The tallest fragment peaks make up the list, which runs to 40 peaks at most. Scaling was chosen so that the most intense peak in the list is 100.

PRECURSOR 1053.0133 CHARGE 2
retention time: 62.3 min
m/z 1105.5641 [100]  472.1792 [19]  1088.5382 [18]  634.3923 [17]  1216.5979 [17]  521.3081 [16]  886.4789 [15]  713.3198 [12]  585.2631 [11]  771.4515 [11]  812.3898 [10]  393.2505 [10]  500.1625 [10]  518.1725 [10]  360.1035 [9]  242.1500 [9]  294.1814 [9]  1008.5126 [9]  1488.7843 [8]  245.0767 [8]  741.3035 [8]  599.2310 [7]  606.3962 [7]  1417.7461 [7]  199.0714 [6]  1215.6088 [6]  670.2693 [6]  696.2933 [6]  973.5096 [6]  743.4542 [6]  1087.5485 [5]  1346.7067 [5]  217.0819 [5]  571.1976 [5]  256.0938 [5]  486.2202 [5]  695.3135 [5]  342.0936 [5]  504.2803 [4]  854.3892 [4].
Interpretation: GTDN(+0.98)EVAALQPPVVQLHDSN
ID confidence: 99%
Next best: none
Modified residues: deamidation on N4
Mass error: +2.3 ppm
Backbone bonds with an ion: 10 of 19
Protein's organism: Homo sapiens
Measured neutral mass: 2104.012 Da
Order not fixed by the main ion series: G1-E5, L9-Q10, P12-V13, H17-N20
Peak labels:
ion	m/z
y4	472.1792
y5	585.2631
y6	713.3198
y7	812.3898
y9	1008.5126
y10	1105.5641
y12	1346.7067
y13	1417.7461
y14	1488.7843
b5	518.1725
y6-H2O	695.3135
y6-NH3	696.2933
y10-H2O	1087.5485
y10-NH3	1088.5382
y11-H2O	1215.6088
y11-NH3	1216.5979
b3-H2O	256.0938
b5-H2O	500.1625
b6-H2O	599.2310
b7-H2O	670.2693
b8-H2O	741.3035
b9-H2O	854.3892
int(TD-H2O)	199.0714
int(TD)	217.0819
int(LQ)	242.1500
int(N(+0.98)E)	245.0767
int(PPV)	294.1814
int(DN(+0.98)E-H2O)	342.0936
int(DN(+0.98)E)	360.1035
int(PPVV)	393.2505
int(PPVVQ)	521.3081
int(PPVVQL)	634.3923

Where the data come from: The sample is from Homo sapiens. Experimental condition: clinical group: histologically normal; time: adult; material: urinary bladder; extract: basic reversed-phase peptide fractionation; method: basic reversed-phase fractionation, LTQ Orbitrap Elite; fraction: 03. MS2 fragmentation method: HCD.